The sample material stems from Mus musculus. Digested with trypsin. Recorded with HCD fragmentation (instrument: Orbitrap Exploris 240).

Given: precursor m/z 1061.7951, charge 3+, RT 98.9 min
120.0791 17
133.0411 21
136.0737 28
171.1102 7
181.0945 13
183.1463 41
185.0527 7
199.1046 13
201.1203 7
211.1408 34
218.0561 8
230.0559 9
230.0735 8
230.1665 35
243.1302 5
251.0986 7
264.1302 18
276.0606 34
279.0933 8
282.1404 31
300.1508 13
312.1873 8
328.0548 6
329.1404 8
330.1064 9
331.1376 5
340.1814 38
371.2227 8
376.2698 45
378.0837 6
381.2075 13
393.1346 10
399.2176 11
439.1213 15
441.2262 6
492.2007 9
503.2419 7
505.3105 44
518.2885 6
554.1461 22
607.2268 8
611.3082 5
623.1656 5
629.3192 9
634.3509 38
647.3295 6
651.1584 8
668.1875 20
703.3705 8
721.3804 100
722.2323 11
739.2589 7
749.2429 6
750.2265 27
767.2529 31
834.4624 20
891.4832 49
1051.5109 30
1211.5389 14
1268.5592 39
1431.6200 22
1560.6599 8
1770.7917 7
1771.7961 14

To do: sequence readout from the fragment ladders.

The neutral mass calculated from the precursor m/z 1061.7951 and charge 3+ is 3182.363 Da.

Take water plus a proton (19.018) as the start and read the y series from the C-terminus:
y1 376.2698: +357.2520 = K(+229.16)
y2 505.3105: +129.0407 = E
y3 634.3509: +129.0404 = E
y4 721.3804: +87.0295 = S
y5 834.4624: +113.0820 = L/I
y6 891.4832: +57.0208 = G
y7 1051.5109: +160.0277 = C(+57.02)
y8 1211.5389: +160.0280 = C(+57.02)
y9 1268.5592: +57.0203 = G
y10 1431.6200: +163.0608 = Y
y11 1560.6599: +129.0399 = E
y13 1770.7917: +210.1318 = a gap consistent with L/I + P
What remains between the final y ion and the whole peptide (MH+)? 1412.58 = an open gap

The b-ion series, read from the N-terminus, with a start of 1.007 (one proton):
b2 276.0606: +275.0533 = a gap consistent with C(+57.02) + D
b3 439.1213: +163.0607 = Y
b4 554.1461: +115.0248 = D
b5 668.1875: +114.0414 = N
b6 767.2529: +99.0654 = V

Between the cleavages of b 767.2529 and y 1770.7917, by the precursor mass: 646.33 = an open gap

What the steps support is (275.0533 Da)YDNV(646.33 Da)(210.1318 Da)EYGC[+57.0215]C[+57.0215]GLSEEK[+229.1629]; they leave the rest open. Leu and Ile weigh the same, so both are written L.

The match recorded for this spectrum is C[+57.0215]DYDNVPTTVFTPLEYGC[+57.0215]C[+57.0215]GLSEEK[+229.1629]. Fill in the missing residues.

Gap 275.0533 -> C[+57.0215]D (275.058)
Gap 646.33 -> PTTVFT (646.333)
Gap 210.1318 -> PL (210.137)
The peptide's calculated mass is 3182.409 Da.

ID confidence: confident, 99%
Matched peaks: 376.2698 y1 | 505.3105 y2 | 634.3509 y3 | 721.3804 y4 | 834.4624 y5 | 891.4832 y6 | 1051.5109 y7 | 1211.5389 y8 | 1268.5592 y9 | 1431.6200 y10 | 1560.6599 y11 | 1770.7917 y13 | 276.0606 b2 | 439.1213 b3 | 554.1461 b4 | 668.1875 b5 | 767.2529 b6 | 703.3705 y4-H2O | 651.1584 b5-NH3 | 749.2429 b6-H2O | 750.2265 b6-NH3 | 133.0411 a1 | 739.2589 a6 | 171.1102 int(GL) | 181.0945 int(PT-H2O) | 183.1463 int(PL-CO) | 199.1046 int(PT) | 201.1203 int(TV) | 211.1408 int(PL) | 218.0561 int(GC[+57.0215]) | 230.0735 int(DN) | 243.1302 int(LE) | 251.0986 int(DY-CO) | 279.0933 int(DY) | 282.1404 int(PTT-H2O) | 300.1508 int(PTT) | 312.1873 int(TPL) | 329.1404 int(DNV) | 331.1376 int(C[+57.0215]GL) | 340.1814 int(PLE) | 378.0837 int(GC[+57.0215]C[+57.0215]) | 393.1346 int(YDN) | 399.2176 int(VPTT) | 441.2262 int(TPLE) | 492.2007 int(YDNV) | 503.2419 int(PLEY) | 647.3295 int(PTTVFT) | 120.0791 imm(F) | 136.0737 imm(Y) | 230.1665 whole tag | 1771.7961 y13 M+1